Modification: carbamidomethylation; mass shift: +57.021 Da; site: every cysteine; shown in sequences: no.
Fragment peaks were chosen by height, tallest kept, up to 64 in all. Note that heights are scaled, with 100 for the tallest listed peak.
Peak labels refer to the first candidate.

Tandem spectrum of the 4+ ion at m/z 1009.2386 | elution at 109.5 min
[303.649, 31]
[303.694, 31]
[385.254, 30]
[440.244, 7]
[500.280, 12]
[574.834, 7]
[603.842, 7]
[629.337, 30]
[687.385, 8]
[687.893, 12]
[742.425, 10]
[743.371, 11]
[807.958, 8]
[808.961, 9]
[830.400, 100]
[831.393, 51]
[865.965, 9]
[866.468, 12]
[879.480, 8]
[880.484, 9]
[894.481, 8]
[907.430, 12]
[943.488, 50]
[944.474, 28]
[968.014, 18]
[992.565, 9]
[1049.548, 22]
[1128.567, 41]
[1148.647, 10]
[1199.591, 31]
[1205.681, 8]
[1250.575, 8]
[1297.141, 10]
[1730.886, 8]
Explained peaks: 385.254 -> y(3); 500.280 -> y(4); 743.371 -> y(6); 830.400 -> y(7); 943.488 -> y(8); 1128.567 -> y(10); 1199.591 -> y(11); 629.337 -> b(5); 742.425 -> b(6); 879.480 -> b(7); 440.244 -> b(7)²⁺; 992.565 -> b(8); 1148.647 -> b(10); 574.834 -> b(10)²⁺; 1205.681 -> b(11); 687.385 -> b(13)²⁺; 865.965 -> b(16)²⁺; 894.481 -> b(17)²⁺; 968.014 -> b(18)²⁺; 1049.548 -> b(19)²⁺; 866.468 -> b(16)²⁺ M+1
Peptide matches:
* RLFPDIHLGVGPAIQ(+0.98)DGFYYDTDNEAGQISNEDLPR (75%)
* RLFPDIHLGVGPAIQDGFYYDTDNEAGQISNEDLPR selected as M+1 (10%)
Either deamidation, or the instrument picked a heavier isotope.
Protein: Threonine--tRNA ligase (thrS, Q8DT12)
Residues: 85-120
Taxon: Streptococcus mutans
Measured neutral mass: 4032.925 Da

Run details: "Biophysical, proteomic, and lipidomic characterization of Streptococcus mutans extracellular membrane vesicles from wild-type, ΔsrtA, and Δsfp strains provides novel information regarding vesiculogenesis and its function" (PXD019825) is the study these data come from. This one is from Streptococcus mutans serotype C. Sample conditions: material: cytoplasmic membrane; medium: Terleckyj defined medium; genotype: wild type. The protease used was trypsin. Acquisition was done on Q Exactive HF.